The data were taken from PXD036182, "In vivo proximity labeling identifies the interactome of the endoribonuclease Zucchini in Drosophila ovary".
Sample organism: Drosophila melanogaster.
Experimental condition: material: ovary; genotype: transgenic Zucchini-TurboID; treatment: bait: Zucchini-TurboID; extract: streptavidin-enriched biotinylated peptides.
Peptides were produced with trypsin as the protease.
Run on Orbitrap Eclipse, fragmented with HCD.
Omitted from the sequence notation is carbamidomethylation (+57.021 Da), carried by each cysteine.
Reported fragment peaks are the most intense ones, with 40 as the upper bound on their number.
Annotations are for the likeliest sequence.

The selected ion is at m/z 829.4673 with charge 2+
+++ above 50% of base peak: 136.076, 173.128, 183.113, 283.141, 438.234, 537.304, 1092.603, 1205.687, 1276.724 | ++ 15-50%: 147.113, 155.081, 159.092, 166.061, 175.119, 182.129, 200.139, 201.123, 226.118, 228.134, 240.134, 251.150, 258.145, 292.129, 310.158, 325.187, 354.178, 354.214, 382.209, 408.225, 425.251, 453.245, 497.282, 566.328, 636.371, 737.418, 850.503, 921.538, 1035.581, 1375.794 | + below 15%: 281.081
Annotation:
Imm-Y 136.08
y1 147.11
b2 155.08
int. TV-CO 173.13
int. TV-H2O 183.11
int. QV-CO 200.14
int. TV 201.12
int. PQ 226.12
int. QV 228.13
y2-NH3 258.15
b3 283.14
int. YQ 292.13
int. PQV 325.19
a4 354.21
b4 382.21
a5 425.25
y3 438.23
b5 453.25
y4 537.30
b6 566.33
y5 636.37
y6 737.42
y7 850.50
y8 921.54
y9 1035.58
y10 1092.60
y11 1205.69
y12 1276.72
y13 1375.79
Candidate sequences:
* GPQVALGNALTVVYQK (99%)
Intensity explained: 82%
Backbone bonds with an ion: 13 of 15
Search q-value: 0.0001
Source protein: Drosophila dodeca-satellite protein 1 (Dp1, Q9U982)
Species: Drosophila melanogaster